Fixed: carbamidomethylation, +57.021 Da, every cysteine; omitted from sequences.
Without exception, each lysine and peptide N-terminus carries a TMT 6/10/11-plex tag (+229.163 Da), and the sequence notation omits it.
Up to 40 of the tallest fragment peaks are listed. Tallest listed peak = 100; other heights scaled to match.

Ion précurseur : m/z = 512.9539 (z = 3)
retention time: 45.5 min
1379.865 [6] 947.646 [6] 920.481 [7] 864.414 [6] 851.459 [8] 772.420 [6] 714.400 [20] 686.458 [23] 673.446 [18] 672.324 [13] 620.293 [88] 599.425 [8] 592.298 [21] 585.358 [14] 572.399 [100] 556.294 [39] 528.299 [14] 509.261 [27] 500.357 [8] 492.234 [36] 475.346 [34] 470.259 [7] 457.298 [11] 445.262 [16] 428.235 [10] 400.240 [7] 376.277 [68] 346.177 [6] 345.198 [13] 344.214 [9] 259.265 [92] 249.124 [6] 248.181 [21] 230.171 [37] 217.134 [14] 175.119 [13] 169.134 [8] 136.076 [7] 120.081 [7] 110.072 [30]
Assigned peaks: 376.277 y_1+ +K, 475.346 y_2+ +V, 572.399 y_3+ +P, 673.446 y_4+ +T, 345.198 b_1+ +D, 492.234 b_2+ +M[+15.9949], 620.293 b_3+ +Q, 864.414 b_5+ +PF, 428.235 b_2-CH4SO+, 556.294 b_3-CH4SO+, 592.298 a_3+, 249.124 int FT, 346.177 int PFT, 120.081 imm. F, 230.171 whole tag
Candidates:
* DM[+15.9949]QPFTPVK: 99%
Formula: C64[13C]8H115N13[15N]2O19S
Monoisotopic mass: 1535.8423 Da
Explained intensity: 55%
Bonds covered: 7 of 8
Organism: Bacillus subtilis
Measured neutral mass: 1535.840 Da

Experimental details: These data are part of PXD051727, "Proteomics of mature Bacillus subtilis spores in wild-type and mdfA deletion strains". The sample is from Bacillus subtilis PY79. The sample: strain: PY79; material: mature spores; extract: high pH reversed-phase peptide fraction; fraction: 5. Enzymatic digestion was performed using trypsin. Acquisition instrument: Orbitrap Fusion.